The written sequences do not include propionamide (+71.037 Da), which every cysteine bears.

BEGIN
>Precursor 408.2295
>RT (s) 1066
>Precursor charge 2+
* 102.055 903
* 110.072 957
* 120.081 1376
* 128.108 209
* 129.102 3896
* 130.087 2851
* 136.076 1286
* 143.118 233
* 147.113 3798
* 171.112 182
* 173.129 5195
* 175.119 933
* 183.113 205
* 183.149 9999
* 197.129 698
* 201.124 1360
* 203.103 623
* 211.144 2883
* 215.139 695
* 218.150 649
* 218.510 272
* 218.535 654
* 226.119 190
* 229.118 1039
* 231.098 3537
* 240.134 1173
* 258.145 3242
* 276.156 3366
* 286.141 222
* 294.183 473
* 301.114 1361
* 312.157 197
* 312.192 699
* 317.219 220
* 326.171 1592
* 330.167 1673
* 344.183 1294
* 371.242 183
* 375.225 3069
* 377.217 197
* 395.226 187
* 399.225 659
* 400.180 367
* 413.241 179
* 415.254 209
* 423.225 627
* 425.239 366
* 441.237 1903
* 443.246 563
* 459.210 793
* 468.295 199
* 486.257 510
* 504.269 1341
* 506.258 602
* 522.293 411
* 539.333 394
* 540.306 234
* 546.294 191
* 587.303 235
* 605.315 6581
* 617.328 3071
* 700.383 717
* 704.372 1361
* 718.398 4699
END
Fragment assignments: 147.113 (y1+), 276.156 (y2+), 375.225 (y3+), 504.269 (y4+), 605.315 (y5+), 718.398 (y6+), 211.144 (b2+), 312.192 (b3+), 441.237 (b4+), 540.306 (b5+), 129.102 (y1-H2O+), 130.087 (y1-NH3+), 258.145 (y2-H2O+), 486.257 (y4-H2O+), 587.303 (y5-H2O+), 700.383 (y6-H2O+), 294.183 (b3-H2O+), 423.225 (b4-H2O+), 522.293 (b5-H2O+), 183.149 (a2+), 413.241 (a4+), 399.225 (precursor-H2O++), 197.129 (int. LT-H2O), 201.124 (int. EV-CO), 203.103 (int. TE-CO), 215.139 (int. LT), 229.118 (int. EV), 231.098 (int. TE), 312.157 (int. TEV-H2O), 326.171 (int. LTE-H2O), 330.167 (int. TEV), 344.183 (int. LTE), 459.210 (int. TEVE), 102.055 (imm. E)
Peptide: PLTEVEK (prob. 90%)
Mass error: +1.0 ppm | Intensity explained: 74% | Cleavages seen: 6 of 6

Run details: The enzyme used for digestion was trypsin. What were the spectra measured on? Q Exactive.